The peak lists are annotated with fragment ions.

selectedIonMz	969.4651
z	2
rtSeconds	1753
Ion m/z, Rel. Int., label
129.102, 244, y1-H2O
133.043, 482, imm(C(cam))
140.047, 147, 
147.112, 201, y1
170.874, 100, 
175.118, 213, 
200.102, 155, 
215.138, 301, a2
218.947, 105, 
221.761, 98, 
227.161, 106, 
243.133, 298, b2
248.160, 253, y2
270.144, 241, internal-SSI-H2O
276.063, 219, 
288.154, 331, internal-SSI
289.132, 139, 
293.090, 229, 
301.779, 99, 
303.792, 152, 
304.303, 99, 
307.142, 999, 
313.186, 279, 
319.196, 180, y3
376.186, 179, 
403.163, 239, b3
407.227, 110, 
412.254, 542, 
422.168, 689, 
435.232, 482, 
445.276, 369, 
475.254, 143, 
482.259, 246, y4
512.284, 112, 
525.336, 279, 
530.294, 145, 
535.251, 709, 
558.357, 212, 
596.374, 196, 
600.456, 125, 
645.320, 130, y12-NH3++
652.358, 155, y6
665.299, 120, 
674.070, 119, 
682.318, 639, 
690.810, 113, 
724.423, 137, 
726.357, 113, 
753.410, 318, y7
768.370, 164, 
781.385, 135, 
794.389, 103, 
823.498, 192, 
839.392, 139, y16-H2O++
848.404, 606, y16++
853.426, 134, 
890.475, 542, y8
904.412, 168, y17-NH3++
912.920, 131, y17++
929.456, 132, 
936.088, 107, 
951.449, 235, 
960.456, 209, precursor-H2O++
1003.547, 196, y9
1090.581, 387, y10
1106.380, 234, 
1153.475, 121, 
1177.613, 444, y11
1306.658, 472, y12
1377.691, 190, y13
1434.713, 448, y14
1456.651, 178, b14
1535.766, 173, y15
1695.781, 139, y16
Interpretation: IEC(+57.02)TGAESSIHTGIYATK
Confidence: confident, 99%
Formula: C82H132N22O30S
Calculated mass: 1936.9200 Da
Precursor error: -2.3 ppm
Cleavages seen: 16 of 17
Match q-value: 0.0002
Order taken from the database: G13-I14

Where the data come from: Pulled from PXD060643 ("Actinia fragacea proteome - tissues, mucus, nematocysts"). The sample comes from Actinia fragacea. Conditions of this sample: extract: SDT buffer protein extract, trypsin digest. Proteins were subjected to digestion with trypsin. The data come from Q Exactive HF.